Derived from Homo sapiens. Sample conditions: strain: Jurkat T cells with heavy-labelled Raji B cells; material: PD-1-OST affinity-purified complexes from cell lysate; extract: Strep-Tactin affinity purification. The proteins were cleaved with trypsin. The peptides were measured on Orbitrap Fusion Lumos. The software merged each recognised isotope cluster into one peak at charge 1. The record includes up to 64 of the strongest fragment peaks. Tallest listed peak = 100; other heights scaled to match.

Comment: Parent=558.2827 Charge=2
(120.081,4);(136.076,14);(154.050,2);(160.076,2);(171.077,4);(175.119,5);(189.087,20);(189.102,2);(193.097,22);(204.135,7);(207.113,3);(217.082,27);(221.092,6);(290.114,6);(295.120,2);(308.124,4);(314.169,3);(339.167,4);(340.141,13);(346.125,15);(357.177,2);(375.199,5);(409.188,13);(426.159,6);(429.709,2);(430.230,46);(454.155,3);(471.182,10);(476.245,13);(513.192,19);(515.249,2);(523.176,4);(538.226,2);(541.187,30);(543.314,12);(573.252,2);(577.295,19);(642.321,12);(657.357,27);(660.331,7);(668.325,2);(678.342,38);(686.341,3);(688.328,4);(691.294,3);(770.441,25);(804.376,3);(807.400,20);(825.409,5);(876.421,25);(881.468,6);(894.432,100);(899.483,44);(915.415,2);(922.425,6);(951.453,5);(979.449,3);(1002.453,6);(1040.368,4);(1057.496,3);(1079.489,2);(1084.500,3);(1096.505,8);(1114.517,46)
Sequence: SEELNLPEGK (very high, 99%)
Modifications: none
Chemical formula: C47H78N12O19
Share of listed intensity explained: 31%
Protein match: Unconventional myosin-XVIIIa (MYO18A, Q92614)
Protein positions: 368-377
Protein's organism: Homo sapiens
Observed mass: 1114.551 Da
Residues whose order the peaks leave open: S1-E2, P7-E8, G9-K10
Identified fragments: {"189.087": "a2", "204.135": "y2", "217.082": "b2", "339.167": "int ELN-H2O", "346.125": "b3", "357.177": "int ELN", "430.230": "y4", "543.314": "y5", "573.252": "b5", "657.357": "y6", "668.325": "b6-H2O", "686.341": "b6", "770.441": "y7", "881.468": "y8-H2O", "899.483": "y8"}